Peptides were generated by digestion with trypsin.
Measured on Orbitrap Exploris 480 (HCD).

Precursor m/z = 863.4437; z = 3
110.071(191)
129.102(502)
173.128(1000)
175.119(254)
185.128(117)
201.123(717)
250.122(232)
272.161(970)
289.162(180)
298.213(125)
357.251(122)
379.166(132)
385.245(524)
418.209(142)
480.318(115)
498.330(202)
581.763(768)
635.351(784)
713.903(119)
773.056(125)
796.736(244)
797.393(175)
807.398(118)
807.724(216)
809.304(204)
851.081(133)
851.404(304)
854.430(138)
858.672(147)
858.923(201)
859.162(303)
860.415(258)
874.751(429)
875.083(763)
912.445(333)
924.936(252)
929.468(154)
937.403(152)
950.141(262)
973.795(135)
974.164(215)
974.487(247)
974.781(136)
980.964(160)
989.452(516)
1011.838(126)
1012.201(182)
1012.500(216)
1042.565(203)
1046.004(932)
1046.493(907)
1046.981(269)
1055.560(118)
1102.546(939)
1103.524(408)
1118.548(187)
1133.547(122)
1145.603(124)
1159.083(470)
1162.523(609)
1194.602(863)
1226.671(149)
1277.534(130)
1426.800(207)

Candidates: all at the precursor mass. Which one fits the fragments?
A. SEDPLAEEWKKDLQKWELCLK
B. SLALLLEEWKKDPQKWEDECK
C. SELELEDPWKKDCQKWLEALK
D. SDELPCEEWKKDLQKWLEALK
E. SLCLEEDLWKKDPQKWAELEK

Pick B, SLALLLEEWKKDPQKWEDECK. b and y ion matches: 0 for A, 18 for B, 1 for C, 1 for D and 2 for E.

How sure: 0.99
Peak annotations: 129.10 -> y1-18, 173.13 -> a2, 185.13 -> internal LA, 201.12 -> b2, 250.12 -> y2, 272.16 -> b3, 298.21 -> internal LAL, 357.25 -> a4, 379.17 -> y3, 385.25 -> b4, 480.32 -> b5-18, 498.33 -> b5, 581.76 -> y9^2+, 713.90 -> b12^2+, 773.06 -> y18^3+, 796.74 -> y19^3+, 851.40 -> y13-18^2+, 860.42 -> y13^2+, 924.94 -> y14^2+, 937.40 -> y7, 989.45 -> y15^2+, 1046.00 -> y16^2+, 1102.55 -> y17^2+, 1159.08 -> y18^2+, 1162.52 -> y9, 1194.60 -> y19^2+, 1426.80 -> b12